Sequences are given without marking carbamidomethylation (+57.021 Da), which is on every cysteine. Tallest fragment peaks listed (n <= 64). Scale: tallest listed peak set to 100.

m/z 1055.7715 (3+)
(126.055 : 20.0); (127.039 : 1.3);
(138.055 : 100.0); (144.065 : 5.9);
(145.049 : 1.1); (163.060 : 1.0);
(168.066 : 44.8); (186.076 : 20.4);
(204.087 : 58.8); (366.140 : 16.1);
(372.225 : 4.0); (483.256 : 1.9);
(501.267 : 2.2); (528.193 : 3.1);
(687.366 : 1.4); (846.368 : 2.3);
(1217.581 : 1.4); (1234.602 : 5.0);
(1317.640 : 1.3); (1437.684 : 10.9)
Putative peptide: FANNTSVEPQK with an N-glycan of about 1931 Da, composition not settled, 0.90
Measured neutral mass: 3164.293 Da
Assignments: 372.23 y3 | 501.27 y4 | 687.37 y6 | 483.26 y4-H2O | 846.37 b8-NH3 | 138.06 ox HexNAc fragment | 144.07 ox HexNAc fragment | 168.07 ox HexNAc-2H2O | 186.08 ox HexNAc-H2O | 204.09 ox HexNAc | 366.14 ox HexHexNAc | 528.19 ox Hex2HexNAc | 1234.60 Y0 | 1437.68 Y1

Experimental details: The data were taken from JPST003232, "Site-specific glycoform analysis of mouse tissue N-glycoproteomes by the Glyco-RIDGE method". The sample is from Mus musculus. The proteins had been digested by trypsin. Mass spectrometer: LTQ Orbitrap Velos.